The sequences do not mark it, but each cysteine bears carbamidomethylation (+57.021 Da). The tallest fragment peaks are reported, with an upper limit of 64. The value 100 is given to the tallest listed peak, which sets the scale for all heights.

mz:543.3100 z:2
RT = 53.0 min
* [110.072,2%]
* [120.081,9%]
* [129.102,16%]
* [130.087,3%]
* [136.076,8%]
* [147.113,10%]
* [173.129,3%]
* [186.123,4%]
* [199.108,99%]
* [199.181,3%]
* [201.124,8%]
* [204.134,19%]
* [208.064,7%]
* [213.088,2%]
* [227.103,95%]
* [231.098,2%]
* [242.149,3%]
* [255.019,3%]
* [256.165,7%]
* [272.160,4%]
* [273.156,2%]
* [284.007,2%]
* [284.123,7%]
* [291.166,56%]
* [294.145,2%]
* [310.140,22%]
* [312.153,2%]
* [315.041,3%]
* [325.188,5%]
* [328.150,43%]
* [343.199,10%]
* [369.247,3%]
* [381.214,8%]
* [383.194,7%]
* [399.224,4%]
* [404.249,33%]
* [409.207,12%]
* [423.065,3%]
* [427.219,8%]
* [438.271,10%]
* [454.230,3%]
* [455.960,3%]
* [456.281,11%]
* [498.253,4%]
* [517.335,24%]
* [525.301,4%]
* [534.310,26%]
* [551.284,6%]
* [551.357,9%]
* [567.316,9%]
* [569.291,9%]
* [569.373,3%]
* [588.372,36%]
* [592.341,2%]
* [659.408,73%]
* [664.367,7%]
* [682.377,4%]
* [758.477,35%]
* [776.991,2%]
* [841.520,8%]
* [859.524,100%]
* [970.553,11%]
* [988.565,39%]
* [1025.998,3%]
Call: PETVAALLSGK
Confidence: high, 90%
Modified residues: none
Elemental formula: C48H84N12O16
Calculated mass: 1084.6128 Da
Bond coverage: 10 of 10
From protein: M-phase inducer phosphatase 3 (CDC25C, P30307)
Location: 307-317
Organism: Homo sapiens
Precursor neutral mass: 1084.605 Da
Order taken from the database: none
Peak assignments: [(129.102, "y1-H2O"), (130.087, "y1-NH3"), (147.113, "y1"), (173.129, "internal-TV-CO"), (186.123, "y2-H2O"), (199.108, "a2"), (201.124, "internal-TV"), (204.134, "y2"), (213.088, "internal-ET-H2O"), (227.103, "b2"), (231.098, "internal-ET"), (242.149, "internal-VAA"), (256.165, "internal-AAL"), (272.160, "internal-TVA"), (273.156, "y3-H2O"), (291.166, "y3"), (310.140, "b3-H2O"), (328.150, "b3"), (343.199, "internal-TVAA"), (369.247, "internal-AALL"), (399.224, "a4"), (404.249, "y4"), (409.207, "b4-H2O"), (427.219, "b4"), (498.253, "b5"), (517.335, "y5"), (534.310, "parent-H2O 2+"), (551.284, "b6-H2O"), (569.291, "b6"), (588.372, "y6"), (659.408, "y7"), (664.367, "b7-H2O"), (682.377, "b7"), (758.477, "y8"), (841.520, "y9-H2O"), (859.524, "y9"), (970.553, "y10-H2O"), (988.565, "y10")]

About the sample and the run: Taxonomy: Homo sapiens. MS/MS fragmentation: HCD.